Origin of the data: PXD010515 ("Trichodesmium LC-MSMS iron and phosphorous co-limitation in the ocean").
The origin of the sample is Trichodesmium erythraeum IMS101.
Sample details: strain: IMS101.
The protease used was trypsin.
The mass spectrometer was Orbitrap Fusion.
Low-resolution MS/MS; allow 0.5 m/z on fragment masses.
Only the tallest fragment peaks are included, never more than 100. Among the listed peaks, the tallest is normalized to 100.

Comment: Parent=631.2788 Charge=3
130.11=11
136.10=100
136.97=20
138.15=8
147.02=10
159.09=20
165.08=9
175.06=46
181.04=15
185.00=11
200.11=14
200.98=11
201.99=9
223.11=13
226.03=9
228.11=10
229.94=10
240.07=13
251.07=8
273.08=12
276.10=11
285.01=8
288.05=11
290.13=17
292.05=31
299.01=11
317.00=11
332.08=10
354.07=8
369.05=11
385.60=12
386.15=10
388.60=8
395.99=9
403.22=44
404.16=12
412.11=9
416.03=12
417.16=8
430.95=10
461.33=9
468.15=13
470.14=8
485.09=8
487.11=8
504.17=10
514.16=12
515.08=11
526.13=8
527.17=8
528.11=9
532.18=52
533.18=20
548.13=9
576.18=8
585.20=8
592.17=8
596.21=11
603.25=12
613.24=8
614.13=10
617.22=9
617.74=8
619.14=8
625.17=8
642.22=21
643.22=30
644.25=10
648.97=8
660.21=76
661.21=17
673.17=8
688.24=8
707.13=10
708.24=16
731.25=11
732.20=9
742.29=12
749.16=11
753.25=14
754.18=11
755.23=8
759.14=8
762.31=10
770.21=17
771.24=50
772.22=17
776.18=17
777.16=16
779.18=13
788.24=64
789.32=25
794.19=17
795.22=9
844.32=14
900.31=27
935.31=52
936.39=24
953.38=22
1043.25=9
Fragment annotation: y1 +R (175.06) | y2 +D (290.13) | y3 +I (403.22) | y4 +E (532.18) | y5 +Q (660.21) | y6 +Q (788.24) | y7 +F (935.31) | y7²⁺ (468.15) | b2 +YQ (292.05) | b5 +WDN (707.13) | b5²⁺ (354.07) | b6 +S (794.19) | y2-NH3 (273.08) | y3-NH3 (386.15) | y4-H2O (514.16) | y5-H2O (642.22) | y5-NH3 (643.22) | y6-NH3 (771.24) | b6-H2O (776.18) | b7-H2O²⁺ (470.14) | imm. Y (136.10) | imm. W (159.09) | y3 iso1 (404.16) | y4 iso1 (533.18) | y5-NH3 iso1 (644.25) | y5 iso1 (661.21) | y6-NH3 iso1 (772.22) | y6 iso1 (789.32) | b6 iso1 (795.22) | y7 iso1 (936.39)
Top candidate: YQWDNSYFQQEIDR
Match confidence: 0.99
Mods: none; Precursor error: -1.4 ppm; Bond coverage: 10 of 13; Source protein: Photosystem II CP47 reaction center protein (psbB, Q10VU0); Protein's organism: Trichodesmium erythraeum; Precursor neutral mass: 1890.815 Da; Residues the ladder does not order: Y1-Q2, W3-N5